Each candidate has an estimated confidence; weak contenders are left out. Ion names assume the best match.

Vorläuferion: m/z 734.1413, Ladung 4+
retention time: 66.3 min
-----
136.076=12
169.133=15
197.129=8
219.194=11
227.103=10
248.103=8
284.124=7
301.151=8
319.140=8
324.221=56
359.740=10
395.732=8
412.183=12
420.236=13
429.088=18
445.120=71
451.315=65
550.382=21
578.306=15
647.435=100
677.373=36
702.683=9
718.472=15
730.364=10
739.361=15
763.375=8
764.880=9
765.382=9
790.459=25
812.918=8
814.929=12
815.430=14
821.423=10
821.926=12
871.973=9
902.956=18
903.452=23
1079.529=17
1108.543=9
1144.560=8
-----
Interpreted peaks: y1 +K(+304.21) 451.315; y2 +V 550.382; y3 +P 647.435; y3 2+ 324.221; y4 +A 718.472; y4 2+ 359.740; y12 2+ 814.929; b1 +(+304.21)-D 420.236; b3 +GT 578.306; b4 +V 677.373; b5 +L 790.459; b7 +C(+57.02)E 1079.529; int(PV-CO) 169.133; int(PV) 197.129; immonium Y 136.076; y12 2+ iso1 815.430
ID: (+304.21)-DGTVLC(+57.02)ELINSLYPEGQAPVK(+304.21) with a sodium ion in place of a proton (+21.982 Da) (unlocalised) (fairly high)
Protein: Transgelin-2 (Tagln2, Q5XFX0)
Location: 58-78
Neutral mass: 2932.536 Da

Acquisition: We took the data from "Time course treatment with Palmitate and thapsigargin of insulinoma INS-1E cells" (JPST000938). This sample is of Rattus rattus origin. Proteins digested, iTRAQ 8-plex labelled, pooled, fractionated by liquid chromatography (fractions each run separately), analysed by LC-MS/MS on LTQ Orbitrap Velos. Proteolysis: trypsin. MS/MS on LTQ Orbitrap Velos, fragmentation by HCD.